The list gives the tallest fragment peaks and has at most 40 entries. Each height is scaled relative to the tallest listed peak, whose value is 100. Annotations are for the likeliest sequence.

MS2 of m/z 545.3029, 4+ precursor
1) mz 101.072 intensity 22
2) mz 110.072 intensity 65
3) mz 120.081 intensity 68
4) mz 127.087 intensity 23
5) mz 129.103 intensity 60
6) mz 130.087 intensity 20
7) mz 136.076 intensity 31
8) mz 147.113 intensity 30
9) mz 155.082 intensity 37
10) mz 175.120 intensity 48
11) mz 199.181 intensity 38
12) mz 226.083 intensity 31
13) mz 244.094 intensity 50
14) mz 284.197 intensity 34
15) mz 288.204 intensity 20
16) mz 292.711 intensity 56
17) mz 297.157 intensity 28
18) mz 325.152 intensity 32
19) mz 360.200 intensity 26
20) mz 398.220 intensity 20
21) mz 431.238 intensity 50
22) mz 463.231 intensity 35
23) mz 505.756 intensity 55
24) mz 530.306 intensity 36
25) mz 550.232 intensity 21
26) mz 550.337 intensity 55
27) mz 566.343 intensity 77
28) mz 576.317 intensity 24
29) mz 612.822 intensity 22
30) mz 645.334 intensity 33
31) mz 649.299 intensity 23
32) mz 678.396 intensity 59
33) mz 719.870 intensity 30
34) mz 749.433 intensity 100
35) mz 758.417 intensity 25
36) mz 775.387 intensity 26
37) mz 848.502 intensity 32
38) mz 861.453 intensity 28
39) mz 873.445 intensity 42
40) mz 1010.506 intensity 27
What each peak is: {"175.12": "y1 +R", "360.20": "y3 +NA", "431.24": "y4 +A", "530.31": "y5 +V", "645.33": "y6 +D", "758.42": "y7 +L", "873.45": "y8 +D", "1010.51": "y9 +H", "505.76": "y9++", "612.82": "y11++ +TL", "719.87": "y13++ +DV", "129.10": "b2++ +KK", "775.39": "y14-NH3++", "101.07": "imm Q", "110.07": "imm H"}
Possible identities:
1. KKEIIQDVTLHDLDVANAR (99%)
Modifications: none | Theoretical neutral mass: 2177.1804 Da | Mass error: +0.9 ppm | Cleavages seen: 11 of 18 | Observed mass: 2177.182 Da

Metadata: The analysed material came from Homo sapiens. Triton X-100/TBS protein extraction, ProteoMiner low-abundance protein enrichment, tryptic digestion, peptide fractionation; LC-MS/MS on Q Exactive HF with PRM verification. Recorded for this sample: material: bladder tissue; method: LC-MS/MS, Q Exactive HF. Digestion was done with trypsin. The method of fragmentation was HCD.